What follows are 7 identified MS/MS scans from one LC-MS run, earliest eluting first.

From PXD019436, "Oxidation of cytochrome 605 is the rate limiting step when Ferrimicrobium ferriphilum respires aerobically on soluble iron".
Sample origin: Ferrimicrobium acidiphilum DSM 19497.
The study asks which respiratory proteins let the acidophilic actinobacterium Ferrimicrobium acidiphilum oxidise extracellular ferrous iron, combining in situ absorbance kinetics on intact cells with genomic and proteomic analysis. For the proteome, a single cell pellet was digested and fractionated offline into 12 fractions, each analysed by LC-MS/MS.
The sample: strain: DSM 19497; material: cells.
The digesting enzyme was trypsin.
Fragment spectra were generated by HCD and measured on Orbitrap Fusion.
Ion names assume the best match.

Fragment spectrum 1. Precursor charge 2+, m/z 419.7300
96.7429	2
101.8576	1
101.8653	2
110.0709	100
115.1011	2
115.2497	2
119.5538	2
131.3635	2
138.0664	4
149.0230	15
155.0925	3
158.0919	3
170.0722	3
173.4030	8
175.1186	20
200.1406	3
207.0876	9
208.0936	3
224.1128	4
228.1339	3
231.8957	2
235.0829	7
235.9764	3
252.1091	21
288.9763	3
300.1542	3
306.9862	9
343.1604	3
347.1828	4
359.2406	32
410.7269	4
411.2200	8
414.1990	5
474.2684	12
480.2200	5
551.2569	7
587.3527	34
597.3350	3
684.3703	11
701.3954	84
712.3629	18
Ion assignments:
ion	m/z
immonium H	110.07
y1-17	158.09
y1	175.12
int. NL-28	200.14
a2	224.11
int. NL	228.13
b2-17	235.08
b2	252.11
int. LDA	300.15
int. NLD	343.16
b3-18	347.18
y3	359.24
parent-18^2	410.73
parent-17^2	411.22
int. NLDA	414.20
y4	474.27
b4	480.22
b5	551.26
y5	587.35
y6-17	684.37
y6	701.40
ID: HNLDAIR [very high]
Molecular formula: C35H59N13O11
Calculated monoisotopic mass: 837.4457 Da
Order taken from the database: none

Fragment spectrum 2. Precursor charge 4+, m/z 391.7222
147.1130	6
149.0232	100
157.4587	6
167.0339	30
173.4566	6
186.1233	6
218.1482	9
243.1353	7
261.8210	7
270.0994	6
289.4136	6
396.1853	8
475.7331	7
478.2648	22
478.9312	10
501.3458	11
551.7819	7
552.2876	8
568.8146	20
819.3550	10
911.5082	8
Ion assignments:
ion	m/z
y1	147.11
y2	218.15
b2	243.14
b8^2	475.73
y5	501.35
y10^2	568.81
y8	911.51
ID: IEGKPQC(+57.02)HIVALAK [very high]
Molecular formula: C69H118N20O19S
Calculated monoisotopic mass: 1562.8603 Da
Order taken from the database: I1-E2, G3-K4, P5-Q6, C7-H8, V10-L12

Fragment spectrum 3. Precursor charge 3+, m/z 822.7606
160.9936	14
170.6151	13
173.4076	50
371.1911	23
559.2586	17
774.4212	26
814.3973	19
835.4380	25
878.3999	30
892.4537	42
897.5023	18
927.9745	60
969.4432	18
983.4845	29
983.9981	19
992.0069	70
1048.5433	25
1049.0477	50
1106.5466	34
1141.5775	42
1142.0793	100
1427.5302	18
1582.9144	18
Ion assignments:
ion	m/z
b4	371.19
y6	774.42
y15^2	892.45
y16^2	927.97
y17-17^2	983.48
y17^2	992.01
y18^2	1048.54
y18^2 isotope	1049.05
y20^2	1141.58
y20^2 isotope	1142.08
ID: ALADLQADARDPEVNLM(+15.99)EPLIR [high]
Molecular formula: C105H176N30O36S
Calculated monoisotopic mass: 2465.2584 Da
Order taken from the database: A1-L2, A3-D4, D8-L16, M17-R22

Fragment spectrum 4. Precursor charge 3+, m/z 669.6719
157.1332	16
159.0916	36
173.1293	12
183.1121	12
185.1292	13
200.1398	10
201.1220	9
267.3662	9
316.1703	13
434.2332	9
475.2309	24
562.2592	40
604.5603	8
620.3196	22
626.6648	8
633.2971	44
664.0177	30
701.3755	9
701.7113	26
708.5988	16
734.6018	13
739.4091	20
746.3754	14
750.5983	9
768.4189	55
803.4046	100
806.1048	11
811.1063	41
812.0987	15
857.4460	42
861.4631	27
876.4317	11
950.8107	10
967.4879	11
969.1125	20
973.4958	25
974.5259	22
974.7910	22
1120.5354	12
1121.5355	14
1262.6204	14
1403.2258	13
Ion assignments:
ion	m/z
a2	157.13
b2	185.13
b3	316.17
y4	475.23
y5	562.26
y6	633.30
y7	746.38
y8	803.40
y11	1120.54
y11 isotope	1121.54
ID: AIMASAGTAIM(+15.99)GIGIASGENR [high]
Molecular formula: C82H143N25O29S2
Calculated monoisotopic mass: 2005.9925 Da
Order taken from the database: A1-I2, A4-I10, M11-I13, G18-R21

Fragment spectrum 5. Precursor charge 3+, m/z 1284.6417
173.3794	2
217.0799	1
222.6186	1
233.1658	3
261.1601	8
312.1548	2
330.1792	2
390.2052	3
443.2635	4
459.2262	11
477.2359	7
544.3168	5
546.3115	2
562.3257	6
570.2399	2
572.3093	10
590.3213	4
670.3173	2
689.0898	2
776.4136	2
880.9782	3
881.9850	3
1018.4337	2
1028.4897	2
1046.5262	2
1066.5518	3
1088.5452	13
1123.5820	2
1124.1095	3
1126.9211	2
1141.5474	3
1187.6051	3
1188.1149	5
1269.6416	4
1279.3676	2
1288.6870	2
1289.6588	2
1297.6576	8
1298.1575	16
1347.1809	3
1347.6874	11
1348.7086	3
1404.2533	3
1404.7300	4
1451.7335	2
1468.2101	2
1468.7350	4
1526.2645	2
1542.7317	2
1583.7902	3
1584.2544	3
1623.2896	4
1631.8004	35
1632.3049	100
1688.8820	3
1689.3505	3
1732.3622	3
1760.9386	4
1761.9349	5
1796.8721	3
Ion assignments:
ion	m/z
a2	233.17
b2	261.16
b3	390.21
b4-18	459.23
b4	477.24
a5	562.33
int. PDDEI	570.24
b5-18	572.31
b5	590.32
y15^2	880.98
y19^2	1066.55
b10-18	1141.55
y21^2	1187.61
y21^2 isotope	1188.11
y11	1288.69
y23^2	1297.66
y23^2 isotope	1298.16
y24^2	1347.18
y12	1451.73
y29-17^2	1623.29
y29^2	1631.80
y29^2 isotope	1632.30
y15	1760.94
y15 isotope	1761.93
ID: FLESIPDDEIVGYEIANGEPIVYELDQDNKVISK [high]
Molecular formula: C173H267N39O60
Calculated monoisotopic mass: 3850.9040 Da
Order taken from the database: F1-L2, P6-I10, G12-Y13, E14-I15, A16-E19, P20-V22, E24-K34

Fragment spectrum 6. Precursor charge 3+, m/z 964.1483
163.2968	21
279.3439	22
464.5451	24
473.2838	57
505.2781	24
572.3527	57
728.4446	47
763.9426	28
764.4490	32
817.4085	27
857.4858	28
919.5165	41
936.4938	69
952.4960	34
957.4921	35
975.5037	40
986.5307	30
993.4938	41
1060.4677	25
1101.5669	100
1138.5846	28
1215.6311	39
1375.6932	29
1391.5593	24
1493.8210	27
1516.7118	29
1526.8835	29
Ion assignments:
ion	m/z
y4	473.28
y5	572.35
y7	728.44
y8	857.49
b10-18	957.49
b10	975.50
y9	986.53
y10	1101.57
ID: FGPVLTAMGTPFGVDGEIDEEGVVNLAR [high]
Molecular formula: C128H200N32O42S
Calculated monoisotopic mass: 2889.4219 Da
Order taken from the database: F1-T10, P11-I18, G22-V23, N25-R28

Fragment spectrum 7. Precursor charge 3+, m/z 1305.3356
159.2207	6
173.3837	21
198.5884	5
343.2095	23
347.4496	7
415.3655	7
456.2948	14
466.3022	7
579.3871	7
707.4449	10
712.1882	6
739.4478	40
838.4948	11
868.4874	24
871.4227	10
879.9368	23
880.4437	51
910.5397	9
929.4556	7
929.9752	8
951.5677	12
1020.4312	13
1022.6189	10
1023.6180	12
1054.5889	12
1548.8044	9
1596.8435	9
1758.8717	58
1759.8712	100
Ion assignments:
ion	m/z
y3	343.21
y4	456.29
b5	466.30
b6	579.39
b7	707.44
y7	739.45
b8	838.49
y8	868.49
y16-17^2	871.42
y16^2	879.94
b9	951.57
b10	1022.62
b10 isotope	1023.62
y10	1054.59
y16	1758.87
y16 isotope	1759.87
ID: LAPIALQMLASIDEETVNFVPNYDSQSVEPSVLPAR [high]
Molecular formula: C174H277N43O57S
Calculated monoisotopic mass: 3912.9819 Da
Order taken from the database: L1-A5, S11-V20, P21-Q26, S27-V28, P30-V32, P34-R36